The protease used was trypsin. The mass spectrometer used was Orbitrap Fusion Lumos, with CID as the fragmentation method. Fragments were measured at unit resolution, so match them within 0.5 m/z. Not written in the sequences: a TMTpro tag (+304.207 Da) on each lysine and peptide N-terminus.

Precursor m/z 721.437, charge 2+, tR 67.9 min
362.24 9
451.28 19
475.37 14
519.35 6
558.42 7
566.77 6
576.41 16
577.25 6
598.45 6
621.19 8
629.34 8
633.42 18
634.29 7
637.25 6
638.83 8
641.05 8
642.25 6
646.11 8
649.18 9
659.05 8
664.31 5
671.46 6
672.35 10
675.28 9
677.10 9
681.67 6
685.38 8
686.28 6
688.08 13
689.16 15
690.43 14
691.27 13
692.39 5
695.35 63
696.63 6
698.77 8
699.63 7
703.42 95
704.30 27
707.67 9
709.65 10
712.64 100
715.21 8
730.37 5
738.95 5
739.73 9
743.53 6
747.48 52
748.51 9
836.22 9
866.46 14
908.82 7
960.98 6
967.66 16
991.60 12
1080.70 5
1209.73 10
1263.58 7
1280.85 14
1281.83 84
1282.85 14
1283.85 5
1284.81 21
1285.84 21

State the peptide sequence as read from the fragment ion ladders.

The precursor has m/z 721.437 and charge 2+, which gives a neutral mass of 1440.859 Da.

y series, read from the C-terminus, starting from water plus a proton (19.018):
y1 451.28: +432.26 = K(+304.21)
y2 598.45: +147.17 = F
y3 695.35: +96.90 = P
y5 866.46: +171.11 = tentatively G + N, order unknown
y6 967.66: +101.20 = T
y7 1080.70: +113.04 = L/I
Subtract the last y ion from the whole peptide (MH+): 361.17 = G with the terminal +304.21

b-ion ladder, read starting at the N-terminus, from a single proton (1.007):
b1 362.24: +361.23 = G with the terminal +304.21
b2 475.37: +113.13 = L/I
b3 576.41: +101.04 = T
b4 633.42: +57.01 = G
b5 747.48: +114.06 = N
b7 991.60: +244.12 = tentatively D + E, or F + P, or L/I + M, or M(+15.99) + P, order unknown
Last b -> MH+ - H2O (whole peptide): 432.26 = K(+304.21)

With a calculated mass of 1440.859 Da, GLTGNPFK is the matched peptide. The steps do not tell L from I, so the letters chosen there are not shown by the ladders.

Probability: 99%
Marked peaks: [(362.24, "b1"), (451.28, "y1"), (475.37, "b2"), (558.42, "b3-H2O"), (576.41, "b3"), (577.25, "b3 13C"), (598.45, "y2"), (633.42, "b4"), (634.29, "b4 13C"), (695.35, "y3"), (712.64, "parent-H2O(2+)"), (730.37, "b5-NH3"), (747.48, "b5"), (748.51, "b5 13C"), (866.46, "y5"), (967.66, "y6"), (991.60, "b7"), (1080.70, "y7")]